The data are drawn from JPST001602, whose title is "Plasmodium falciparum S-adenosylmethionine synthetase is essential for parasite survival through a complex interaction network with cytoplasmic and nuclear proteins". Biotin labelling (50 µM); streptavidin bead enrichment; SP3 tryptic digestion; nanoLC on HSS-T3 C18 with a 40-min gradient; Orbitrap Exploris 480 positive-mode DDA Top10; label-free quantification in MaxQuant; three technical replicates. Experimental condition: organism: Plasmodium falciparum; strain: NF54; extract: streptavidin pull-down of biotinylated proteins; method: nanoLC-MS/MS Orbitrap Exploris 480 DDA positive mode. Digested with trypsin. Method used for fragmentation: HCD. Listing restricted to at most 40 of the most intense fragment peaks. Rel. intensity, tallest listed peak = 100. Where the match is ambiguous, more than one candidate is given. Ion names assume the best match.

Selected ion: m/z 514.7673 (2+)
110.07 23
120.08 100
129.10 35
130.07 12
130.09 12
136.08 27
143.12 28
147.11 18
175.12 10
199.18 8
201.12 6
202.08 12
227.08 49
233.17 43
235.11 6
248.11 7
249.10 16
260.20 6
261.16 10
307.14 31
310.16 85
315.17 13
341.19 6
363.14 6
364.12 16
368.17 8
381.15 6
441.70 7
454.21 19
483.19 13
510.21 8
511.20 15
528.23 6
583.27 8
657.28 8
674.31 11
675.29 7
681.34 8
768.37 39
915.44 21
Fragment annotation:
| m/z | ion |
|---|---|
| 147.11 | y1+ +K |
| 307.14 | y2+ +C(cam) |
| 454.21 | y3+ +F |
| 681.34 | y5+ +NL |
| 768.37 | y6+ +S |
| 915.44 | y7+ +F |
| 261.16 | b2+ +IF |
| 129.10 | y1-H2O+ |
| 130.09 | y1-NH3+ |
| 233.17 | a2+ |
| 315.17 | int. SNL |
| 120.08 | Imm-F |
Suggested sequence: IFSNLFC(cam)K
Posterior probability: 99%
Chemical formula: C48H73N11O12S
Calculated mass: 1027.5161 Da
Mass error: +3.8 ppm